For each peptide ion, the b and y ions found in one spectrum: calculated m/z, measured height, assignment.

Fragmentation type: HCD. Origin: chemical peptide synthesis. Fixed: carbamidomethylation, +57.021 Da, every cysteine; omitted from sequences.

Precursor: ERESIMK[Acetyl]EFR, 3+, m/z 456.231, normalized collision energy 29
175.119 11 y1
286.151 2 b2
311.171 16 y4^2
322.187 39 y2
376.692 20 y5^2
415.194 5 b3
451.230 59 y3
502.226 53 b4
615.310 71 b5
621.336 100 y4
746.350 18 b6
752.376 62 y5
916.456 2 b7

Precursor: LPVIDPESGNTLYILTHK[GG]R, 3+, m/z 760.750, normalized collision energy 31
175.119 6 y1
211.144 26 b2
277.662 2 y3^2
310.213 28 b3
328.185 4 y4^2
384.727 3 y5^2
417.257 6 y2
423.297 7 b4
441.269 4 y6^2
522.801 6 y7^2
538.324 16 b5
554.316 14 y3
579.343 2 y8^2
655.363 27 y4
686.888 1 y10^2
715.399 3 y11^2
758.915 9 y12^2
764.419 3 b7
768.448 31 y5
823.436 4 y13^2
851.451 1 b8
871.963 100 y14^2
881.532 22 y6
908.472 2 b9
929.476 35 y15^2
986.018 26 y16^2
1022.515 3 b10
1035.553 12 y17^2
1044.595 24 y7
1084.079 3 y18^2
1123.563 7 b11
1157.679 5 y8
1236.647 3 b12
1258.727 3 y9
1372.770 1 y10
1399.710 1 b13
1429.791 2 y11
1516.823 2 y12

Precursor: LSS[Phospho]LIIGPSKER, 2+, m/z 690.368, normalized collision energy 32
175.119 7 y1
201.123 6 b2
304.162 2 y2
337.185 3 y6^2
368.122 5 b3
393.727 10 y7^2
432.257 2 y3
450.269 4 y8^2
481.206 4 b4
506.811 9 y9^2
594.290 4 b5
616.341 24 y5
673.363 100 y6
786.447 99 y7
899.531 35 y8
1012.615 16 y9